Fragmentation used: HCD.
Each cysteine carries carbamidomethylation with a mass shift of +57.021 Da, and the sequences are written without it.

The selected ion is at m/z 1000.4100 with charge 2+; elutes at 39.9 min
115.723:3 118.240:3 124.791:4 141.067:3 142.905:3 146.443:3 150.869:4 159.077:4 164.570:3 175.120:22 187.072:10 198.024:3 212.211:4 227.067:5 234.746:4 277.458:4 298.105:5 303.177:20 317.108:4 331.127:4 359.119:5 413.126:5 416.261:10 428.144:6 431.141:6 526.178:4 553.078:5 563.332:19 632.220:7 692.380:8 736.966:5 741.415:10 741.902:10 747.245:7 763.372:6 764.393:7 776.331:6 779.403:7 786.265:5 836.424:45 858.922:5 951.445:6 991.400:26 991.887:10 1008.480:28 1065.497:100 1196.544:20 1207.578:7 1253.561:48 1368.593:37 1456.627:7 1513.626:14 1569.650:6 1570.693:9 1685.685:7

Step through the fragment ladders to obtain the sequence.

Precursor m/z = 1000.4100, charge = 2+, neutral mass = 1998.805 Da.

From a start of water plus a proton (19.018), the y ions read from the C-terminal end:
y1 175.120: +156.102 = R
y2 303.177: +128.057 = Q
y3 416.261: +113.084 = L/I
y4 563.332: +147.071 = F
y5 692.380: +129.048 = E
y6 779.403: +87.023 = S
y7 836.424: +57.021 = G
y8 951.445: +115.021 = D
y9 1008.480: +57.035 = G
y10 1065.497: +57.017 = G
y11 1196.544: +131.047 = M
y12 1253.561: +57.017 = G
y13 1368.593: +115.032 = D
y? 1569.650: +201.057 = a gap that fits N + S (order open)
Final y -> MH+: 430.16 = a gap that this step does not resolve

b series, read from the N-terminus, starting from a proton (1.007):
b? 187.072: +186.065 = a gap that fits W, or A + D, or E + G (order open)
b? 431.141: +244.069 = a gap that fits D + E, or M(+15.99) + P (order open)
b? 632.220: +201.079 = a gap that fits N + S (order open)
b? 747.245: +115.025 = D

From these steps alone: <gap 186.065><gap 244.069><gap 201.079>DGMGGDGSEFLQR. Leu and Ile weigh the same, so both are written L.

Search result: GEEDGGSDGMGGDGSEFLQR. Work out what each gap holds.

186.065 Da is GE, whose residues add up to 186.064.
244.069 Da is ED, whose residues add up to 244.070.
201.079 Da is GGS, whose residues add up to 201.075.
The peptide's calculated mass is 1998.786 Da.

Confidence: almost certain, 99%
Matched peaks:
  159.077 a2
  175.120 y1
  187.072 b2
  298.105 b3-H2O
  303.177 y2
  317.108 int. DGGS
  359.119 int. EDGG
  413.126 b4-H2O
  416.261 y3
  431.141 b4
  563.332 y4
  632.220 b7
  692.380 y5
  747.245 b8
  776.331 y16-H2O²⁺
  779.403 y6
  786.265 b9-H2O
  836.424 y7
  951.445 y8
  991.400 prec-H2O²⁺
  991.887 prec-NH3²⁺
  1008.480 y9
  1065.497 y10
  1196.544 y11
  1253.561 y12
  1368.593 y13
  1569.650 y16